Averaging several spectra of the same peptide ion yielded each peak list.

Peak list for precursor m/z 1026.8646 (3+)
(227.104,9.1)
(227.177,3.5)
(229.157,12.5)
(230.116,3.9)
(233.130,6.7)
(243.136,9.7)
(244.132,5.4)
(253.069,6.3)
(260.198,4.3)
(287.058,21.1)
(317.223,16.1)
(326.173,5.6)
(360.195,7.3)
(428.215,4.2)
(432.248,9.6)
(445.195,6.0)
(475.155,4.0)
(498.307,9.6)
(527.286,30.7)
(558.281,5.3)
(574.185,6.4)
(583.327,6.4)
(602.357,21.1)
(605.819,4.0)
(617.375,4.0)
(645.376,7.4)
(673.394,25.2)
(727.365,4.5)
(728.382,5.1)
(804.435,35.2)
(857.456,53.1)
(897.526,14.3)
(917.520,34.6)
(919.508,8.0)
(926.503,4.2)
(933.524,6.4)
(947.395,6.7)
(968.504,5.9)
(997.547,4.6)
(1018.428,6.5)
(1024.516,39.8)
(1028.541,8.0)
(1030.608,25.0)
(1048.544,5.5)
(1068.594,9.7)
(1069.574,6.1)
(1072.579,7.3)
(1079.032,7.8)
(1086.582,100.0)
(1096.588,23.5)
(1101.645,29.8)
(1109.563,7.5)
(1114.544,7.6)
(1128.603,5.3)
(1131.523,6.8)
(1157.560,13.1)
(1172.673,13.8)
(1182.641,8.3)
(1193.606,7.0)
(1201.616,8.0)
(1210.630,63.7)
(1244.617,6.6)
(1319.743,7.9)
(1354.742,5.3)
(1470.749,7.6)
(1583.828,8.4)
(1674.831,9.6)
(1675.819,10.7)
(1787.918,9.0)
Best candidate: IEVRFPDPAANP(+15.99)YLC(+57.02)FAALLMAGLDGIK
Assignment confidence: 99%
Formula: C141H220N34O39S2; Matched intensity: 47%; Bonds covered: 17 of 27; Protein match: Glutamine synthetase (glnA, P0A9C5); Residues: 357-384; Organism: Escherichia coli
What each peak is: 227.177 int. LL, 243.136 b2, 260.198 y2, 317.223 y3, 432.248 y4, 498.307 b4, 602.357 y6, 605.819 b11^2, 617.375 a5, 645.376 b5, 673.394 y7, 804.435 y8, 857.456 b7, 917.520 y9, 1030.608 y10, 1068.594 a10, 1096.588 b10, 1101.645 y11, 1172.673 y12, 1182.641 a11, 1193.606 b11-NH3, 1210.630 b11, 1319.743 y13

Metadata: Taxonomy: Escherichia coli. Fragmentation was done with HCD.